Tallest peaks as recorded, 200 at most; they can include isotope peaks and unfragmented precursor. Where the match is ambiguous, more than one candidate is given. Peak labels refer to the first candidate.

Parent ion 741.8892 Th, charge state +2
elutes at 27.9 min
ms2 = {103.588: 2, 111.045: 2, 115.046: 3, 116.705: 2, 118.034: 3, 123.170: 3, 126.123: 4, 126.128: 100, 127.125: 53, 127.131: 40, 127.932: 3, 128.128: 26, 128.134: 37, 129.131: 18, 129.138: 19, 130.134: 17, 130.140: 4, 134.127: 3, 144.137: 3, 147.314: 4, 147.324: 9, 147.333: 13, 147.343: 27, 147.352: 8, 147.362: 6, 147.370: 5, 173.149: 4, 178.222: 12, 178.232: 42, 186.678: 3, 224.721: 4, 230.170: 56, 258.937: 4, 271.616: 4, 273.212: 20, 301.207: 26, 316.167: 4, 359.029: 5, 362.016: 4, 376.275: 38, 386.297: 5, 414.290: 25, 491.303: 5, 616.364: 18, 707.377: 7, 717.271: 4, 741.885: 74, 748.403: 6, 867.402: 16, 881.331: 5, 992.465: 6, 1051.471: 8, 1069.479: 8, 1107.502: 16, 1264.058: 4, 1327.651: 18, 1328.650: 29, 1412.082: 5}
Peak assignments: 376.275 = y1; 491.303 = y2; 707.377 = y4; 867.402 = y5; 1069.479 = y6; 301.207 = b1; 414.290 = b2; 616.364 = b3; 992.465 = b6; 1107.502 = b7; 1051.471 = y6-H2O; 273.212 = a1; 386.297 = a2; 741.885 = prec++; 230.170 = tag ion; 126.123 = reporter ion; 126.128 = reporter ion; 127.125 = reporter ion; 127.131 = reporter ion; 128.128 = reporter ion; 128.134 = reporter ion; 129.131 = reporter ion; 129.138 = reporter ion; 130.134 = reporter ion; 130.140 = reporter ion
Matches: {"[TMT6plex]-ALW[Oxidation]C[Carbamidomethyl]SEDK[TMT6plex]": "high"}
Modifications: a TMT 6/10/11-plex tag on the N-terminus, oxidation on W3, carbamidomethylation on C4 and a TMT 6/10/11-plex tag on K8; Calculated mass: 1481.7590 Da; Matched intensity: 72%; Bond coverage: 6 of 7; Protein match: Serine-threonine kinase receptor-associated protein (Strap, Q5XIG8); Position in protein: 149-156; Protein's organism: Rattus norvegicus; Order not fixed by the main ion series: S5-E6

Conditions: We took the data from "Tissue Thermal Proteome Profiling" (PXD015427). The biological source of the sample is Rattus norvegicus. Enzymatic digestion was performed using trypsin. MS2 spectra: HCD, acquired on Q Exactive.